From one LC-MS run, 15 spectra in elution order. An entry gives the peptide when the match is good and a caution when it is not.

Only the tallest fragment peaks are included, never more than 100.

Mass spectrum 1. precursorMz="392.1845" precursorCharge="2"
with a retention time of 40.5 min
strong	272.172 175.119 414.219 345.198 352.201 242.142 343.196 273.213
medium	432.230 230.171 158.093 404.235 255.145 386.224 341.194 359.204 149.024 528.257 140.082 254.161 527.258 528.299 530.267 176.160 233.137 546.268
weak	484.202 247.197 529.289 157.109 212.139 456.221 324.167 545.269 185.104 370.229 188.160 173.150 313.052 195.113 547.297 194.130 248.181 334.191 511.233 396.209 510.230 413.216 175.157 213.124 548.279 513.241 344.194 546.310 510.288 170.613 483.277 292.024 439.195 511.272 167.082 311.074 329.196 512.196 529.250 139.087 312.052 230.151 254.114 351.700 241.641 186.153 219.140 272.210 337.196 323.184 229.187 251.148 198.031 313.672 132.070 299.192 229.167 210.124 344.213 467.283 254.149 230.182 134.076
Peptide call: unassigned

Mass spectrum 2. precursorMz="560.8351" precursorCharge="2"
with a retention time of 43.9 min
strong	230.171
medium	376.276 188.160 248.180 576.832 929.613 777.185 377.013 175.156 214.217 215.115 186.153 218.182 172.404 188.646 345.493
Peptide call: no confident match

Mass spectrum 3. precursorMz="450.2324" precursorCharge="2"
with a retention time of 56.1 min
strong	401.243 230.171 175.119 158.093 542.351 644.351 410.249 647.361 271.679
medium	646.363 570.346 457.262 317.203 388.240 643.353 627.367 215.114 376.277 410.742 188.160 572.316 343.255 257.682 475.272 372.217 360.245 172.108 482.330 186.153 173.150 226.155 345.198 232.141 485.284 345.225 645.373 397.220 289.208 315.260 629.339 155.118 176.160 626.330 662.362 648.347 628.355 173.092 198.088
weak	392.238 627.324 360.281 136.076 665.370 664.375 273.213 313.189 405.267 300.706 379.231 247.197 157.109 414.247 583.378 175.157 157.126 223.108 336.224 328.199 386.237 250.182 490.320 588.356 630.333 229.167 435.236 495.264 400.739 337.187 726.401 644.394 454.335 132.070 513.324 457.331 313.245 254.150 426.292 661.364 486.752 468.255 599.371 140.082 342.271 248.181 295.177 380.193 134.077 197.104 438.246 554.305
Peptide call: (+42.01)-MPSPGRGR (25%)
Assigned peaks:
- y1-H2O+, 157.109
- y1-NH3+, 158.093
- y1+, 175.119
- y2-NH3+, 215.114
- y2+, 232.141
- y3+, 388.240
- y7+, 726.401

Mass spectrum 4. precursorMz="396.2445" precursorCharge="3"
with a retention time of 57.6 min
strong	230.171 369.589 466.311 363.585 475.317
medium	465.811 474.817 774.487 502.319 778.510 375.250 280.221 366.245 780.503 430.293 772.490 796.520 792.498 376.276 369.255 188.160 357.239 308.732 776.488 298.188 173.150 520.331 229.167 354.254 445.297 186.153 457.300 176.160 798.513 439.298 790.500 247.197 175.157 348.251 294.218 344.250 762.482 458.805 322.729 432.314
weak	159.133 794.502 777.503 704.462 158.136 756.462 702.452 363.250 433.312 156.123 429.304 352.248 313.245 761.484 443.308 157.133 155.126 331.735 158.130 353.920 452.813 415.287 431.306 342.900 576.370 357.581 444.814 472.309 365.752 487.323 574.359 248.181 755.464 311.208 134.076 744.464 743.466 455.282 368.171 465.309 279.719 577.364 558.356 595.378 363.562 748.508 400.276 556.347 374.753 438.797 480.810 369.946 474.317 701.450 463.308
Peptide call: none found

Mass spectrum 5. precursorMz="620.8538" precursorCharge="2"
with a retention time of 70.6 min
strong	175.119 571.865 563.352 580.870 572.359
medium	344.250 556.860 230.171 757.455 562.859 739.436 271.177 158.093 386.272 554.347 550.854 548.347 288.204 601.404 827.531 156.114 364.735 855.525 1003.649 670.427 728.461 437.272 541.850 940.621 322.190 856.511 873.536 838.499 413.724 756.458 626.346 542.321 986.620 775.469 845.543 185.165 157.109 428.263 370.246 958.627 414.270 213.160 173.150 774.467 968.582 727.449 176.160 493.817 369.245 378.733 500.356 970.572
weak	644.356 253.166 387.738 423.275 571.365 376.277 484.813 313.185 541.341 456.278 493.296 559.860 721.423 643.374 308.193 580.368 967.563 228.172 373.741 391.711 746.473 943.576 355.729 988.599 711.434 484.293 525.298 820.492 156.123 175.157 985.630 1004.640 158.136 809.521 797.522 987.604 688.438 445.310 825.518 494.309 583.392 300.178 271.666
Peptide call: (+229.16)-RSS(+79.97)TIVLR (85%); or (+229.16)-RS(+79.97)STIVLR (10%)
Order taken from the database: S2-S3, I5-V6
Assigned peaks for the leading candidate:
- y1-H2O+, 157.109
- y1-NH3+, 158.093
- y1+, 175.119
- intact tag, 230.171
- y2-NH3+, 271.177
- y2+, 288.204
- b4-H3PO4++, 322.190
- y3-NH3+, 370.246
- b5-H3PO4++, 378.733
- b1+, 386.272
- b6-H3PO4++, 428.263
- a2+, 445.310
- b2-NH3+, 456.278
- b7-H3PO4++, 484.813
- y4+, 500.356
- b3-H3PO4+, 542.321
- p-H3PO4++, 571.865
- y5-H2O+, 583.392
- y5+, 601.404
- b4-H3PO4+, 643.374
- y6-H3PO4+, 670.427
- b5-H3PO4+, 756.458
- y7-H3PO4+, 757.455
- b6-H3PO4+, 855.525

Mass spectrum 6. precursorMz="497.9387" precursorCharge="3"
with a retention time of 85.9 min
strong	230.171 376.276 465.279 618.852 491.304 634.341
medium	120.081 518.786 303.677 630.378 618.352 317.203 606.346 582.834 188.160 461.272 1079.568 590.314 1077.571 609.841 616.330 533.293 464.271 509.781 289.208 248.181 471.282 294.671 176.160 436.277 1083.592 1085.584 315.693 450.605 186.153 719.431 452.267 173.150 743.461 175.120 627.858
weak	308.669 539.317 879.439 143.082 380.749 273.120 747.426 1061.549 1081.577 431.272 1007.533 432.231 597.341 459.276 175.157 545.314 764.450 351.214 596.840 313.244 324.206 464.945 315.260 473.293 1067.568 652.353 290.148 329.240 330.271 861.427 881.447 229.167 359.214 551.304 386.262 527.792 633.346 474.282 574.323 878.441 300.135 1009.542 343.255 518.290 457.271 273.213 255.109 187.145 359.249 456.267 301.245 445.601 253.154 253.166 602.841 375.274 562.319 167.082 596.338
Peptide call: (+229.16)-SFS(+79.97)TIRDK(+229.16) (75%); or (+229.16)-SFST(+79.97)IRDK(+229.16) (25%)
Assigned peaks for the leading candidate:
- Imm-F, 120.081
- intact tag, 230.171
- a1+, 289.208
- y3-NH3++, 315.693
- b1+, 317.203
- y3++, 324.206
- y1-NH3+, 359.249
- y1+, 376.276
- y4++, 380.749
- y5++, 431.272
- a2+, 436.277
- b6-H3PO4++, 452.267
- b2+, 464.271
- p-H3PO4+++, 465.279
- y2-H2O+, 473.293
- y2-NH3+, 474.282
- y2+, 491.304
- b7-H3PO4++, 509.781
- b3-H3PO4+, 533.293
- y7-H3PO4++, 539.317
- y3-NH3+, 630.378
- b4-H3PO4+, 634.341
- y4-NH3+, 743.461
- b5-H3PO4+, 747.426

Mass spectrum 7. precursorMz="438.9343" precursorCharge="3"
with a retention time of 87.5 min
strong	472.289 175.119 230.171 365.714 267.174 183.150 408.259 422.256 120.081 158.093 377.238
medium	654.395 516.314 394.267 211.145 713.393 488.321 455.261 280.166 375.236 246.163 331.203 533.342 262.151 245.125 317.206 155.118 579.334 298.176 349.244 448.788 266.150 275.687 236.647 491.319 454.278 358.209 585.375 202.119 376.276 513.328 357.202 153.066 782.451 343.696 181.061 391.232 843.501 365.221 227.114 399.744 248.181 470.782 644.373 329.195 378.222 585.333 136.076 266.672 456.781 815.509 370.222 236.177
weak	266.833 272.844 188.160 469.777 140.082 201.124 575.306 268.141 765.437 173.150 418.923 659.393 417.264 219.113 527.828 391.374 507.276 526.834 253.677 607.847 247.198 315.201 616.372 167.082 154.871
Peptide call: no reliable match

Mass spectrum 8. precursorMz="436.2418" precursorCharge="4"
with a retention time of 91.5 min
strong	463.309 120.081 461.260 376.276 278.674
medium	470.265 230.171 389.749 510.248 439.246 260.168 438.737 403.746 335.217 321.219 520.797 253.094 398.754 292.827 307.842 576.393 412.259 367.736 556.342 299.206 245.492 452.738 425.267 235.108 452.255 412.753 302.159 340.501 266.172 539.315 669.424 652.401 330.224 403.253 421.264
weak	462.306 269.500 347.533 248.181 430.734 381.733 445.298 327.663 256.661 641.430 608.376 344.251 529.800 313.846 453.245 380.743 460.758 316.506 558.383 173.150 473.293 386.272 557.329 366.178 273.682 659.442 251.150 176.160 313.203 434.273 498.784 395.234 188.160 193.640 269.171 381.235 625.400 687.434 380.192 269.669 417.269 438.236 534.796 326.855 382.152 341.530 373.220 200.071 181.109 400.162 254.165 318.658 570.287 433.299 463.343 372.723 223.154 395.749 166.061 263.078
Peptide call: (+229.16)-RTS(+79.97)IHDFLSK(+229.16) (75%); or (+229.16)-RT(+79.97)SIHDFLSK(+229.16) (20%)
Assigned peaks for the leading candidate:
- Imm-F, 120.081
- b1++, 193.640
- y2-H2O++, 223.154
- intact tag, 230.171
- IH internal, 251.150
- HD internal, 253.094
- b3-H3PO4++, 278.674
- b5+++, 302.159
- b3-H2O++, 318.658
- b3++, 327.663
- b4-H3PO4++, 335.217
- b6+++, 340.501
- IHD internal, 366.178
- y1+, 376.276
- b1+, 386.272
- HDF internal, 400.162
- b5-H3PO4++, 403.746
- y2-H2O+, 445.298
- b5++, 452.738
- b6-H3PO4++, 461.260
- y2+, 463.309
- b6++, 510.248
- b7-H3PO4++, 534.796
- b3-H3PO4+, 556.342
- y3-H2O+, 558.383
- y3+, 576.393
- b4-H3PO4+, 669.424

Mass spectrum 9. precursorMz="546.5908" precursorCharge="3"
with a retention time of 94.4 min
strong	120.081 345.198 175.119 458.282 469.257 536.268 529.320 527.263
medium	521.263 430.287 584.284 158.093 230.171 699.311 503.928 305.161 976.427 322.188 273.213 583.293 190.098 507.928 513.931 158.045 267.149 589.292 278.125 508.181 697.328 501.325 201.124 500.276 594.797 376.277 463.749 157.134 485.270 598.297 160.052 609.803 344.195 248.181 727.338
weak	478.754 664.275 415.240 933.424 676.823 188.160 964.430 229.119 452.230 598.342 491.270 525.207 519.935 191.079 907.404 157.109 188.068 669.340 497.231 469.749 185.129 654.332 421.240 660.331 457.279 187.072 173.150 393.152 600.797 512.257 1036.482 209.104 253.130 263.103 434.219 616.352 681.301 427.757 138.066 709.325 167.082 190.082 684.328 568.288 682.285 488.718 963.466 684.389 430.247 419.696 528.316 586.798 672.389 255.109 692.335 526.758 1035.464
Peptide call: (+229.16)-DLASS(+79.97)RDDFFR (90%); or (+229.16)-DLAS(+79.97)SRDDFFR (10%)
Order taken from the database: S5-R6
Assigned peaks for the leading candidate:
- Imm-F, 120.081
- y1-H2O+, 157.109
- LA-CO internal, 157.134
- y1-NH3+, 158.093
- y1+, 175.119
- LA internal, 185.129
- intact tag, 230.171
- DF internal, 263.103
- y2-NH3+, 305.161
- y2+, 322.188
- b1+, 345.198
- y6-NH3++, 419.696
- b6-H3PO4++, 421.240
- a2+, 430.287
- y3-NH3+, 452.230
- b2+, 458.282
- y3+, 469.257
- b7-H3PO4++, 478.754
- a3+, 501.325
- p-H3PO4+++, 513.931
- b3+, 529.320
- b8-H3PO4++, 536.268
- y4+, 584.284
- y10-H3PO4++, 598.297
- b4-H2O+, 598.342
- b9-H3PO4++, 609.803
- b4+, 616.352
- y5-H2O+, 681.301
- y5-NH3+, 682.285
- y5+, 699.311

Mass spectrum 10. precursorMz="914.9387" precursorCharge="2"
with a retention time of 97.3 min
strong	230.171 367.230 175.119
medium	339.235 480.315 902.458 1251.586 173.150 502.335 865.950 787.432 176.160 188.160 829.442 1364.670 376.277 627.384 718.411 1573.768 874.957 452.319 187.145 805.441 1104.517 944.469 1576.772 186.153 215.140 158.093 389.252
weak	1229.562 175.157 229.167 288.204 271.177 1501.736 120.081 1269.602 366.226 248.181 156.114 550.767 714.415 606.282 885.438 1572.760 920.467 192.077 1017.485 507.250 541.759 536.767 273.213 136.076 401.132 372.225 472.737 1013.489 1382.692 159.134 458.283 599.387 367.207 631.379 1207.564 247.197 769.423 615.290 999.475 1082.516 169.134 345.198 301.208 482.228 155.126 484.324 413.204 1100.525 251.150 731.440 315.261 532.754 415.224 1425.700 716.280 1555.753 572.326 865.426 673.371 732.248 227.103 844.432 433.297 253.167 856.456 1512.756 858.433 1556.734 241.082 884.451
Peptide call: (+229.16)-HIFSDDS(+79.97)SELTIR (98%)
Order taken from the database: none
Assigned peaks:
- Imm-F, 120.081
- y1-NH3+, 158.093
- y1+, 175.119
- LT-CO internal, 187.145
- LT internal, 215.140
- intact tag, 230.171
- y2-NH3+, 271.177
- y2+, 288.204
- a1+, 339.235
- b1+, 367.230
- y3-NH3+, 372.225
- y3+, 389.252
- a2+, 452.319
- b6++, 472.737
- b2+, 480.315
- y4-H2O+, 484.324
- y4+, 502.335
- b7-H3PO4++, 507.250
- b8-H3PO4++, 550.767
- a3+, 599.387
- b9-H3PO4++, 615.290
- b3+, 627.384
- y5+, 631.379
- b4+, 714.415
- y6+, 718.411
- y7-H3PO4+, 787.432
- b5+, 829.442
- p-H3PO4++, 865.950
- y8-H3PO4+, 902.458
- b6+, 944.469
- b7-H3PO4+, 1013.489
- y9-H3PO4+, 1017.485
- b8-H3PO4+, 1100.525
- y10-H3PO4+, 1104.517
- b9-H3PO4+, 1229.562
- y11-H3PO4+, 1251.586
- y12-H3PO4+, 1364.670

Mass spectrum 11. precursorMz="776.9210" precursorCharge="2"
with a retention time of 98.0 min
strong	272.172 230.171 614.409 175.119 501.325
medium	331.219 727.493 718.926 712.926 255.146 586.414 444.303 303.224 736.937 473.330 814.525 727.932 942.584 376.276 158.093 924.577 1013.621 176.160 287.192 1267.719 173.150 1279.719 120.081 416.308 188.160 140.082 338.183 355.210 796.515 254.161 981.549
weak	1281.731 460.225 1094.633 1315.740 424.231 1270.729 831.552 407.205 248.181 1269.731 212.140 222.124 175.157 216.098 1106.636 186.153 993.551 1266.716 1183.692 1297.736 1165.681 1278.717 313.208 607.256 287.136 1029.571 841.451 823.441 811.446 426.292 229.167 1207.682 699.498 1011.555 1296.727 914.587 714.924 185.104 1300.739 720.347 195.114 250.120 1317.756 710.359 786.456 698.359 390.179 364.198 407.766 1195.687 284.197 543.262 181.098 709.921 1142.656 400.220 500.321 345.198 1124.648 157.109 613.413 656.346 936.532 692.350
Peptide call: (+229.16)-TLGIISQAST(+79.97)PR (95%)
Order taken from the database: S9-T10
Assigned peaks:
- y1-H2O+, 157.109
- y1-NH3+, 158.093
- y1+, 175.119
- SQ internal, 216.098
- intact tag, 230.171
- y2-H2O+, 254.161
- y2-NH3+, 255.146
- y2+, 272.172
- LGI internal, 284.197
- SQA internal, 287.136
- a1+, 303.224
- b1+, 331.219
- y3-H3PO4+, 355.210
- ISQA internal, 400.220
- a2+, 416.308
- b2-H2O+, 426.292
- b2+, 444.303
- a3+, 473.330
- b3+, 501.325
- a4+, 586.414
- b4+, 614.409
- a5+, 699.498
- b5+, 727.493
- p-H3PO4++, 727.932
- b6-H2O+, 796.515
- b6+, 814.525
- y8-H3PO4+, 841.451
- a7+, 914.587
- b7-H2O+, 924.577
- b7+, 942.584
- y10-H3PO4+, 1011.555
- b8+, 1013.621
- y11-H3PO4+, 1124.648
- b10-H3PO4+, 1183.692

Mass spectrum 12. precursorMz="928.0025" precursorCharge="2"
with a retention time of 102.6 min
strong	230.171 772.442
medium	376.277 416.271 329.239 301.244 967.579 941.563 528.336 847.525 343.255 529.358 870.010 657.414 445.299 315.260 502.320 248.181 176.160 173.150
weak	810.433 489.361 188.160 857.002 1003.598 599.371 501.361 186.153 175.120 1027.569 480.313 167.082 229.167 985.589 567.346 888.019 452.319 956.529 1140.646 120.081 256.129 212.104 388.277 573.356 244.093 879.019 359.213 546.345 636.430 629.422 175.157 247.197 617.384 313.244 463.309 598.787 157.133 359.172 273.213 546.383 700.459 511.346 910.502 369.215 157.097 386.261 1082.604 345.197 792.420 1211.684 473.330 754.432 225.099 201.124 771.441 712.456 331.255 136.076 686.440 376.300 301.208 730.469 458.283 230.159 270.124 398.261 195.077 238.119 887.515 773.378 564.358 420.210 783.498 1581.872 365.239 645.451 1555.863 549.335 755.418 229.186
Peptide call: (+229.16)-VSLQDPSALAT(+79.97)SK(+229.16) (65%); or (+229.16)-VSLQDPSALATS(+79.97)K(+229.16) (35%)
Assigned peaks for the leading candidate:
- intact tag, 230.171
- PSA-H2O internal, 238.119
- PSA internal, 256.129
- a1+, 301.244
- b1+, 329.239
- PSAL internal, 369.215
- y1+, 376.277
- a2+, 388.277
- b2-H2O+, 398.261
- b2+, 416.271
- y2-H2O+, 445.299
- y2+, 463.309
- a3+, 501.361
- b3-H2O+, 511.346
- b3+, 529.358
- y3-H3PO4+, 546.345
- y4-H3PO4+, 617.384
- a4+, 629.422
- b4+, 657.414
- y5-H3PO4+, 730.469
- b5-H2O+, 754.432
- b5-NH3+, 755.418
- b5+, 772.442
- y5-H2O+, 810.433
- p-H3PO4++, 879.019
- b7+, 956.529
- y8-H3PO4+, 985.589
- b8+, 1027.569
- b9+, 1140.646
- b10+, 1211.684

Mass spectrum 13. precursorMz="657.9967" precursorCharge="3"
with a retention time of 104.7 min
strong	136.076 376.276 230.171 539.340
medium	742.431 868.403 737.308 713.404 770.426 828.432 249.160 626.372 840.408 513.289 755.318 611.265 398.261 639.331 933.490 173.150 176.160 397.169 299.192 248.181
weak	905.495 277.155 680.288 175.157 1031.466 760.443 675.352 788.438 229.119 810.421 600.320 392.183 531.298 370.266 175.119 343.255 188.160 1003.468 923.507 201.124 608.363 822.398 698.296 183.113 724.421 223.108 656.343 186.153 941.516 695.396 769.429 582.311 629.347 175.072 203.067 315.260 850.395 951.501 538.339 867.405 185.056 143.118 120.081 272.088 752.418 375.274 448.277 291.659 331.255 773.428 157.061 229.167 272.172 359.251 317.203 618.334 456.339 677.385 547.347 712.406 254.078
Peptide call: (+229.16)-S(+79.97)VDSGIYLDSSYK(+229.16) (99%)
Order taken from the database: V2-D3
Assigned peaks:
- Imm-Y, 136.076
- SS-H2O internal, 157.061
- SS internal, 175.072
- DS-H2O internal, 185.056
- LD-CO internal, 201.124
- DS internal, 203.067
- LD internal, 229.119
- intact tag, 230.171
- IY-CO internal, 249.160
- IY internal, 277.155
- y1-NH3+, 359.251
- y1+, 376.276
- YLD internal, 392.183
- b1+, 397.169
- b2-H3PO4+, 398.261
- b3-H3PO4+, 513.289
- y2+, 539.340
- b4-H3PO4+, 600.320
- y3-H2O+, 608.363
- b3+, 611.265
- y3+, 626.372
- b4-H2O+, 680.288
- y4-H2O+, 695.396
- b4+, 698.296
- y4+, 713.404
- b5-H2O+, 737.308
- b5+, 755.318
- b6-H3PO4+, 770.426
- y5-H2O+, 810.421
- y5+, 828.432
- a6+, 840.408
- b6-H2O+, 850.395
- b6+, 868.403
- y6-H2O+, 923.507
- b7-H3PO4+, 933.490
- y6+, 941.516
- a7+, 1003.468
- b7+, 1031.466

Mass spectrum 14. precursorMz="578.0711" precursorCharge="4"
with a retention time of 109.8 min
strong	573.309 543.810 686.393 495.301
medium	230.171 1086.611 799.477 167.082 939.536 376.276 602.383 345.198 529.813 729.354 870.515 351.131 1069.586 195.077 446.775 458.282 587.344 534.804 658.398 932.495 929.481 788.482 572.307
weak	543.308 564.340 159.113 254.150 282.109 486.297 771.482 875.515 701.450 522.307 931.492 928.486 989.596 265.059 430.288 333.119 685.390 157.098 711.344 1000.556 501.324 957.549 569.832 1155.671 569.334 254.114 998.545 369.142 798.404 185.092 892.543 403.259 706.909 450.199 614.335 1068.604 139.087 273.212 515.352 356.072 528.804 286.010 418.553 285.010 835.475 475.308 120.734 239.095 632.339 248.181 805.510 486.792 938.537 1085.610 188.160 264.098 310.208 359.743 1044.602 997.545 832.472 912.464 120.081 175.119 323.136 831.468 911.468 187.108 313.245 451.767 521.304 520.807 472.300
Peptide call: (+229.16)-DLDLLASVPS(+79.97)PSSVSRK(+229.16) (90%); or (+229.16)-DLDLLAS(+79.97)VPSPSSVSRK(+229.16) (5%)
Order taken from the database: P9-S10, S15-R16
Assigned peaks for the leading candidate:
- PS-CO internal, 157.098
- SV-CO internal, 159.113
- PS-H2O internal, 167.082
- PS internal, 185.092
- SV internal, 187.108
- intact tag, 230.171
- PS(+79.97) internal, 265.059
- y3++, 310.208
- b1+, 345.198
- y4++, 359.743
- y1+, 376.276
- y5++, 403.259
- y9+++, 418.553
- a2+, 430.288
- y6++, 446.775
- b2+, 458.282
- y7-H2O++, 486.297
- y7-NH3++, 486.792
- y7++, 495.301
- y2-NH3+, 515.352
- y8-H3PO4++, 529.813
- b3+, 573.309
- y3-NH3+, 602.383
- a4+, 658.398
- b4+, 686.393
- y4-NH3+, 701.450
- y12-H3PO4++, 706.909
- a5+, 771.482
- y5-NH3+, 788.482
- b5+, 799.477
- y5+, 805.510
- b6+, 870.515
- y6-NH3+, 875.515
- y6+, 892.543
- b7-H2O+, 939.536
- b7+, 957.549
- y7+, 989.596
- y9-H3PO4+, 1155.671

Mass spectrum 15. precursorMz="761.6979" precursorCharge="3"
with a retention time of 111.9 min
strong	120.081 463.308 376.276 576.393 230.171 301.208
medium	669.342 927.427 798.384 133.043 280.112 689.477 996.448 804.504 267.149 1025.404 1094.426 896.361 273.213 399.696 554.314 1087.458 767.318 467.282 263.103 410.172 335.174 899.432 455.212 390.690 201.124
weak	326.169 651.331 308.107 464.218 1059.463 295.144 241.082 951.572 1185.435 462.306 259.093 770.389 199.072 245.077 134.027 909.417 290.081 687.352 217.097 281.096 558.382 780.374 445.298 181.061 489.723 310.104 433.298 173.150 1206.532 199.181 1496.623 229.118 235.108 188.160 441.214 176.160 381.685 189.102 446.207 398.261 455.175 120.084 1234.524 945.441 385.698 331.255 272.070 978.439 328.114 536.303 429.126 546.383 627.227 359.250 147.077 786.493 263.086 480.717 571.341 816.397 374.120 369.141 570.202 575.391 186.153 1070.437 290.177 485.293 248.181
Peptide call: (+229.16)-APSS(+79.97)DEEC(+57.02)FFDLLSK(+229.16) (85%); or (+229.16)-APS(+79.97)SDEEC(+57.02)FFDLLSK(+229.16) (10%)
Order taken from the database: none
Assigned peaks for the leading candidate:
- Imm-F, 120.081
- Imm-C(cam), 133.043
- LS internal, 201.124
- DL internal, 229.118
- intact tag, 230.171
- FD-CO internal, 235.108
- EE-H2O internal, 241.082
- DE internal, 245.077
- EE internal, 259.093
- FD internal, 263.103
- FF-CO internal, 267.149
- EC(+57.02)-H2O internal, 272.070
- a1+, 273.213
- C(+57.02)F-CO internal, 280.112
- EC(+57.02) internal, 290.081
- FF internal, 295.144
- b1+, 301.208
- C(+57.02)F internal, 308.107
- y1-NH3+, 359.250
- DEE internal, 374.120
- y1+, 376.276
- b2+, 398.261
- FFD internal, 410.172
- y2-H2O+, 445.298
- C(+57.02)FF internal, 455.175
- y2+, 463.308
- b3-H2O+, 467.282
- b3+, 485.293
- b4-H3PO4+, 554.314
- y3-H2O+, 558.382
- C(+57.02)FFD internal, 570.202
- y3+, 576.393
- b5-H3PO4+, 669.342
- y4+, 689.477
- b5+, 767.318
- y5-H2O+, 786.493
- b6-H3PO4+, 798.384
- y5+, 804.504
- y11++, 816.397
- b6+, 896.361
- b7-H3PO4+, 927.427
- y6+, 951.572
- b7+, 1025.404
- b8-H3PO4+, 1087.458
- b8+, 1185.435
- b9-H3PO4+, 1234.524
- b11-H3PO4+, 1496.623

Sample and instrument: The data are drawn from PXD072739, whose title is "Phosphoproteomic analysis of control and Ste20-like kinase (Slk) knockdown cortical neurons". The biological source of the sample is Mus musculus. Sample conditions: material: cultured cortical neurons; time: 14-15 days in vitro; medium: Basal Medium Eagle with B-27, FBS, glucose, L-glutamine; extract: phosphopeptide enrichment; mixed conditions: control vector (channels 126-128C) and Slk knockdown shRNA (channels 129N-131). Protein cleavage by trypsin. The mass spectrometer used was Q Exactive, with HCD as the fragmentation method.